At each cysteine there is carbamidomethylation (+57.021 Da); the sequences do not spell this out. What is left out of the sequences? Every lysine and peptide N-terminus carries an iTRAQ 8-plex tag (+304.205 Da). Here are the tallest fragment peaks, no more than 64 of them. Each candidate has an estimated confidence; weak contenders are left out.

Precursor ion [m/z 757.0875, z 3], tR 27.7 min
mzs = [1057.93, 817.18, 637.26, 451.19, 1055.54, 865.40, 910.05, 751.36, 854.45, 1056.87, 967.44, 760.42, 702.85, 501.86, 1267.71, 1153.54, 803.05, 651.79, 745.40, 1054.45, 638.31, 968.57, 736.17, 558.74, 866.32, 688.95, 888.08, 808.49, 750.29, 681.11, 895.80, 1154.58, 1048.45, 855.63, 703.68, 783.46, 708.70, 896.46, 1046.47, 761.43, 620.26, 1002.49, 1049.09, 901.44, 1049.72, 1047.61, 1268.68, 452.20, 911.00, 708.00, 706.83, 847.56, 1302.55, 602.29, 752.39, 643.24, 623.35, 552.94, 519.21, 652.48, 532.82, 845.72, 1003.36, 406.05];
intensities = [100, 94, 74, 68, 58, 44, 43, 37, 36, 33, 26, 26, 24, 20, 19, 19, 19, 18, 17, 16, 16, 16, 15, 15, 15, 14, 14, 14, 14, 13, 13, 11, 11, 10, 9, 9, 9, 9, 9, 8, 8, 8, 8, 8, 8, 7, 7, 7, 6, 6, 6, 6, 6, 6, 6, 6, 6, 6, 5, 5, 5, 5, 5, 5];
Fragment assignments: 406.05 is b1, 451.19 is y1, 452.20 is y1 iso1, 501.86 is y5^2, 519.21 is b2, 558.74 is y6^2, 602.29 is b3-H2O, 620.26 is b3, 623.35 is y7^2, 637.26 is y2, 638.31 is y2 iso1, 651.79 is y8^2, 702.85 is b10^2, 708.70 is y9^2, 750.29 is y3, 760.42 is b11^2, 783.46 is b4, 817.18 is b12^2, 847.56 is y4-H2O, 854.45 is b5, 855.63 is b5 iso1, 865.40 is y4, 866.32 is y4 iso1, 910.05 is b13^2, 967.44 is b6, 968.57 is b6 iso1, 1002.49 is y5, 1003.36 is y5 iso1, 1153.54 is b8, 1154.58 is b8 iso1, 1267.71 is b9, 1268.68 is b9 iso1, 1302.55 is y8
ID: TITYAIGENHDLWK
Reliability: confident, 99%
PTMs: only the fixed ones
Calculated mass: 2268.2364 Da
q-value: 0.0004
Taxon: Saccharomyces cerevisiae
Order taken from the database: none

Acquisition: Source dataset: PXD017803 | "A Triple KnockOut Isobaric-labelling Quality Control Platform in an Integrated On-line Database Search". The sample under study is from Saccharomyces cerevisiae. The digest was prepared with trypsin. Fragmentation used: CID. Fragment masses are of low resolution, good to about 0.5 m/z.